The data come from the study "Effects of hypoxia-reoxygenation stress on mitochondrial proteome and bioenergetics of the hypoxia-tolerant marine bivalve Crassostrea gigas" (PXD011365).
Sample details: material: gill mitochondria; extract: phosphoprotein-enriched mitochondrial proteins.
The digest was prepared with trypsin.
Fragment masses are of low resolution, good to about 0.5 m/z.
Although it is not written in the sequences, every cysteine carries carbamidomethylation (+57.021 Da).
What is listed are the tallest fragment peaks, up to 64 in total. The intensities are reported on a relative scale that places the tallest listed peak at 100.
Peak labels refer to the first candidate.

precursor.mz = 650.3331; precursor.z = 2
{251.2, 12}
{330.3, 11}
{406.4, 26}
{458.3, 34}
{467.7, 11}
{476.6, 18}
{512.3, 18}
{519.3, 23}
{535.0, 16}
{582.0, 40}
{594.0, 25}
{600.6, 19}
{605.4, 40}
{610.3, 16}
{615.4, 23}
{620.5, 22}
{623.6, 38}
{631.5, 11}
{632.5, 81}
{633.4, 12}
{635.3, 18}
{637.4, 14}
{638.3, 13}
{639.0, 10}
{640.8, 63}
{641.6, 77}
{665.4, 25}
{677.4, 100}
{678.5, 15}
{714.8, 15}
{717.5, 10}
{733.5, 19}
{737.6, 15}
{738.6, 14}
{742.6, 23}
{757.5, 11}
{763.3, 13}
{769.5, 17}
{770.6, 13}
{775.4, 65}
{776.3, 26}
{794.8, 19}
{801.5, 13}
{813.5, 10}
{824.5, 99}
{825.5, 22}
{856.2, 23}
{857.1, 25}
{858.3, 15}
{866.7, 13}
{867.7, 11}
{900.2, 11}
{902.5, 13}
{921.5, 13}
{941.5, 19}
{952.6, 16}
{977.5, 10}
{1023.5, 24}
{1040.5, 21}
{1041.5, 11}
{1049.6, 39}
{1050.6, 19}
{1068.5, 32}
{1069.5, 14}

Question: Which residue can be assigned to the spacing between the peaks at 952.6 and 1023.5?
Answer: Subtraction gives 70.9, which matches the residue mass of alanine (A) (71.0).

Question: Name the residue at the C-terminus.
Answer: Lysine, symbol K.

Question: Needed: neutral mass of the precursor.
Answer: M = (m/z − 1.00728) × 2 = 1298.652 Da.

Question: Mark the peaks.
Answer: b_3-H2O 330.3 | y_4 406.4 | b_4-H2O 458.3 | y_5 519.3 | b_5-H2O 605.4 | y_6 620.5 | b_5 623.6 | prec-H2O(2+) 641.6 | y_7 677.4 | y_7 iso1 678.5 | y_8 824.5 | y_8 iso1 825.5 | y_9 952.6 | b_9-H2O 977.5 | y_10 1023.5

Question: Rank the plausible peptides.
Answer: EFAQFGTITSAK
Chance of being right: 0.99

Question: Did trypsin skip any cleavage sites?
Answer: It has none.

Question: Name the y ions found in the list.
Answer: y4, y5, y6, y7, y8, y9 and y10.

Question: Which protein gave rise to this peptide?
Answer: Polyadenylate-binding protein (CGI_10021647, K1RJH5), residues 319 to 330 (not unique: other genes encoding it, 6).

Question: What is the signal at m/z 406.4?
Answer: That peak, m/z 406.4, is y_4: the last 4 residues (TSAK), charge 1+.